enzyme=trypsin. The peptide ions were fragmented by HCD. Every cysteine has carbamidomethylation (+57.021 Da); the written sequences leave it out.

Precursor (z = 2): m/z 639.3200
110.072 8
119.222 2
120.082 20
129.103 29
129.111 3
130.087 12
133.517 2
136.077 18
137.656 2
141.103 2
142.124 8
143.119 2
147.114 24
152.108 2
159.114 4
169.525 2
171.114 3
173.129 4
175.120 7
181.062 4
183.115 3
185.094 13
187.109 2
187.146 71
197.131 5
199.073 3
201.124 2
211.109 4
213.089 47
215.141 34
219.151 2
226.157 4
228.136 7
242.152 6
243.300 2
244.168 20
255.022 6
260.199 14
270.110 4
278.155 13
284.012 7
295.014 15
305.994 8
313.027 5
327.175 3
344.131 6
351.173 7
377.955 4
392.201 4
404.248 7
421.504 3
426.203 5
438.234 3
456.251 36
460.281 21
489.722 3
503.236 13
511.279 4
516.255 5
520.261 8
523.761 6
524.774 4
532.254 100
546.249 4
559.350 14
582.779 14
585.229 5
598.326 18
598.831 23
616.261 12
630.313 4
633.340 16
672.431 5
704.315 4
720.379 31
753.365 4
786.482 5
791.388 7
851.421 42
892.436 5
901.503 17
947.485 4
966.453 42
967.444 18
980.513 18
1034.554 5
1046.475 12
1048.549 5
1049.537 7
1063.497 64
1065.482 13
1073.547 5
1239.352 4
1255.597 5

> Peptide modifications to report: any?
No modifications to list.

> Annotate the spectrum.
129.10 → y1-H2O
130.09 → y1-NH3
147.11 → y1
173.13 → internal SL-CO
183.12 → internal SL-H2O
185.09 → internal PD-CO
187.15 → a2
197.13 → b2-H2O
201.12 → internal SL
213.09 → internal PD
215.14 → b2
242.15 → internal LQ
278.16 → y2
344.13 → internal PDM
392.20 → y3
503.24 → y4-NH3
520.26 → y4
532.25 → y9++
582.78 → y10++
630.31 → precursor-H2O++
633.34 → y5
720.38 → y6
851.42 → y7
966.45 → y8
1046.48 → y9-NH3
1063.50 → y9

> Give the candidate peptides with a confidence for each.
ITPDMSLQNMK
ID confidence: almost certain
Competing matches: -

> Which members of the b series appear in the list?
b2.